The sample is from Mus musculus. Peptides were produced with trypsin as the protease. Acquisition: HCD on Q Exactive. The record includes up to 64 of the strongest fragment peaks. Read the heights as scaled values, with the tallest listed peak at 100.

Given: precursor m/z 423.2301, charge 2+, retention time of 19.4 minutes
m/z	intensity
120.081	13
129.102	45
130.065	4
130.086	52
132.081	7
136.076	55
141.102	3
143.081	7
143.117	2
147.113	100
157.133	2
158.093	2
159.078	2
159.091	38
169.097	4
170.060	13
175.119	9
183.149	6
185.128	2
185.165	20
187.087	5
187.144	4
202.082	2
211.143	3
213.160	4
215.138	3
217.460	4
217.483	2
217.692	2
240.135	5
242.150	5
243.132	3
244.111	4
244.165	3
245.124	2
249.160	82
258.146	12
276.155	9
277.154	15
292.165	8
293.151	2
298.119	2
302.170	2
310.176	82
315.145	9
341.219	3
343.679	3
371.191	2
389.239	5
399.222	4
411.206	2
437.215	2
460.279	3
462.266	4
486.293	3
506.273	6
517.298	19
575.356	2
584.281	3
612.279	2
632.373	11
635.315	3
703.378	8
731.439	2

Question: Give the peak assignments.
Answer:
- y1 +K, 147.11
- y2 +E, 276.16
- y3 +L, 389.24
- y4 +A, 460.28
- y5 +G, 517.30
- y6 +W, 703.38
- b2 +AA, 143.08
- y1-H2O, 129.10
- y1-NH3, 130.09
- y2-H2O, 258.15
- y6-NH3 2+, 343.68
- int(GAL), 242.15
- int(AWG), 315.15
- int(GALE), 371.19
- imm W, 159.09

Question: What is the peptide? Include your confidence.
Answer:
1) AAWGALEK (0.99)